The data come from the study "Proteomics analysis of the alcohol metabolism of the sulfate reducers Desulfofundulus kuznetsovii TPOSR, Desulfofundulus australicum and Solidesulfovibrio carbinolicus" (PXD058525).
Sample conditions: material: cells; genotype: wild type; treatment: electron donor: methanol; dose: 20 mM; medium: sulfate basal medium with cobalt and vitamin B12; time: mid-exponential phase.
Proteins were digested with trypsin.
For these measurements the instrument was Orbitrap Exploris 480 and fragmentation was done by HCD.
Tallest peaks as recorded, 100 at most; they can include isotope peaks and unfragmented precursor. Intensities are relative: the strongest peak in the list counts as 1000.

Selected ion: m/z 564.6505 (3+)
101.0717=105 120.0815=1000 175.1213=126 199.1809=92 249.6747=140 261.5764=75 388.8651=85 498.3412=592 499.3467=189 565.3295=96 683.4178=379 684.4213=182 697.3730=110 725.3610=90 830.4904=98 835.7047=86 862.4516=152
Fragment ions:
101.07: immonium Q
120.08: immonium F
175.12: y1
249.67: y4(2+)
498.34: y4
499.35: y4 isotope
683.42: y6
684.42: y6 isotope
697.37: b6-H2O
830.49: y7
862.45: b7
Matches:
1. DKAWLTFFGQPLLR | 90%
Elemental formula: C82H122N20O19; Theoretical neutral mass: 1690.9195 Da; Precursor mass error: +6.0 ppm; Explained intensity: 85%; Source protein: Probable molybdenum cofactor guanylyltransferase (mobA, A0A4P6HJV4); Location: 24-37; Observed mass: 1690.930 Da